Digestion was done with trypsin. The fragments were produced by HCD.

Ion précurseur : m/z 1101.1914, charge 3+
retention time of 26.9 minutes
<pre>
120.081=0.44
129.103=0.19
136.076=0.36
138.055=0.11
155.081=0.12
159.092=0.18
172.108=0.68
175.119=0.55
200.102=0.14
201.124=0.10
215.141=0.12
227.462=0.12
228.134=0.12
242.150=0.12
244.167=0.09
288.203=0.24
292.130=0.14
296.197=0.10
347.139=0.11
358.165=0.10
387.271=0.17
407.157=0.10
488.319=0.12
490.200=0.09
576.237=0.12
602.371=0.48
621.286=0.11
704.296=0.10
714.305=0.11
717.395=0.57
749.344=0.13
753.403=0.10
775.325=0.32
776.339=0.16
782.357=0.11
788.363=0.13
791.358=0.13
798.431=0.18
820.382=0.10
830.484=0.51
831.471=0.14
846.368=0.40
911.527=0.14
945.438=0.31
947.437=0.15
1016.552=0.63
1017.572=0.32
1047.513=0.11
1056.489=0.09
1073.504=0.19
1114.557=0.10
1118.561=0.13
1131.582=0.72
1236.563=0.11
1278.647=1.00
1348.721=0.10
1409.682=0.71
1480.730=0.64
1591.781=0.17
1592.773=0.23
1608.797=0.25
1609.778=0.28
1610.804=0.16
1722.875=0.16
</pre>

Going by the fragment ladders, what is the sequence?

Precursor: m/z 1101.1914; charge: 3+; neutral mass: 3300.552 Da.

Beginning at water plus a proton (19.018), read the y ions from the C-terminus:
y1 175.119: +156.101 = R
y2 288.203: +113.084 = L/I
y3 387.271: +99.068 = V
y4 488.319: +101.048 = T
y5 602.371: +114.052 = N
y6 717.395: +115.024 = D
y7 830.484: +113.089 = L/I
y8 1016.552: +186.068 = W
y9 1131.582: +115.030 = D
y10 1278.647: +147.065 = F
y11 1409.682: +131.035 = M
y12 1480.730: +71.048 = A
y13 1608.797: +128.067 = Q
Step from the last y ion to MH+: 1692.76 = a stretch of undetermined residues

From the N-terminus, the b series, with one proton (1.007) as its origin:
b ion 358.165: +357.158 = a stretch of undetermined residues
b ion 576.237: +218.072 = a gap that could be A + M(+15.99), or M + S
b ion 704.296: +128.059 = Q
b ion 775.325: +71.029 = A
b ion 846.368: +71.043 = A
b ion 945.438: +99.070 = V
b ion 1073.504: +128.066 = Q
b ion 1236.563: +163.059 = Y

The complement of y 1608.797 lies 457.21 from b 1236.563: a stretch of undetermined residues

Putting the steps together: (357.158 Da)(218.072 Da)QAAVQY(457.21 Da)QAMFDWLDNTVLR. This is not a full sequence. L stands for leucine or isoleucine, which have the same mass.

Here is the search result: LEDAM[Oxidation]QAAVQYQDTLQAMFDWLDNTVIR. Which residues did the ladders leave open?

357.158 Da is LED, whose residues add up to 357.154.
218.072 Da is AM[Oxidation], whose residues add up to 218.073.
457.21 Da is QDTL, whose residues add up to 457.217.
Calculated mass 3300.543 Da; observed 3300.552 Da.

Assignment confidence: 0.99
Ions assigned:
m/z 120.08: imm. F
m/z 136.08: imm. Y
m/z 159.09: imm. W
m/z 172.11: int(QA-CO)
m/z 175.12: y1
m/z 200.10: int(QA)
m/z 201.12: int(TV)
m/z 215.14: a2
m/z 228.13: int(VQ)
m/z 242.15: int(LQ)
m/z 288.20: y2
m/z 292.13: int(QY)
m/z 347.14: int(AM[Oxidation]Q)
m/z 358.17: b3
m/z 387.27: y3
m/z 407.16: int(YQD)
m/z 488.32: y4
m/z 576.24: b5
m/z 602.37: y5
m/z 704.30: b6
m/z 717.40: y6
m/z 775.33: b7
m/z 830.48: y7
m/z 846.37: b8
m/z 945.44: b9
m/z 1016.55: y8
m/z 1073.50: b10
m/z 1114.56: y9-NH3
m/z 1131.58: y9
m/z 1236.56: b11
m/z 1278.65: y10
m/z 1409.68: y11
m/z 1480.73: y12
m/z 1591.78: y13-NH3
m/z 1592.77: y13-NH3 M+1
m/z 1608.80: y13